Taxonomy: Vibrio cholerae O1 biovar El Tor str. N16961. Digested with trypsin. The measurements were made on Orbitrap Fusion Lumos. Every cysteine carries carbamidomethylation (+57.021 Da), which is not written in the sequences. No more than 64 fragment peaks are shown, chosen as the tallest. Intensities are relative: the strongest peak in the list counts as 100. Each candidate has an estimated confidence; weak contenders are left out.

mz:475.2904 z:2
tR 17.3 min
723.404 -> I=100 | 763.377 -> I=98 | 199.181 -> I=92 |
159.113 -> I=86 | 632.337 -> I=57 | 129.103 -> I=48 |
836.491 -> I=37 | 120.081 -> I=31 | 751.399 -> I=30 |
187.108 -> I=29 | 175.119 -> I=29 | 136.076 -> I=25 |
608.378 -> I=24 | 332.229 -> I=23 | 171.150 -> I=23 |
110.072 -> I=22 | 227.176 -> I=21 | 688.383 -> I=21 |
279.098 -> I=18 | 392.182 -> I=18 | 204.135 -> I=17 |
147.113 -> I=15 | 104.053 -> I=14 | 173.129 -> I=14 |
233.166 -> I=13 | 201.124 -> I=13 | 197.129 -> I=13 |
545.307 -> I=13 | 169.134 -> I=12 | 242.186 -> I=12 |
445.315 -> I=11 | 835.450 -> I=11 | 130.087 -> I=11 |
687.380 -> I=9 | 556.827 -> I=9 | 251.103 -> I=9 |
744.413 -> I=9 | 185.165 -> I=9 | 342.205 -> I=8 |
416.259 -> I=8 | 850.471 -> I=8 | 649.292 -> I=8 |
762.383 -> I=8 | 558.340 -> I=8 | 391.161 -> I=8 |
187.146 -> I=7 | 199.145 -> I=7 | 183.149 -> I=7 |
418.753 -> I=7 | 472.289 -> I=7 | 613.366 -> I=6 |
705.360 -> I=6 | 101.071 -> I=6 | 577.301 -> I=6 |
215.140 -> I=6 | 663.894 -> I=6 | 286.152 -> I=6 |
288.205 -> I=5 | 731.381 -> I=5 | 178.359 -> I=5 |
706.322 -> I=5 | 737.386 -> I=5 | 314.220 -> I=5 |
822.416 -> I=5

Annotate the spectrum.
723.404 y6, 199.181 a2, 129.103 y1-H2O, 836.491 y7, 187.108 y2-NH3, 136.076 immonium Y, 608.378 y5, 332.229 y3, 227.176 b2, 392.182 internal LDY, 204.135 y2, 147.113 y1, 445.315 y4, 130.087 y1-NH3, 342.205 b3, 418.753 y7²⁺, 314.220 y3-H2O

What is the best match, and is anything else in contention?
LLDYLKGK
Match probability: 0.99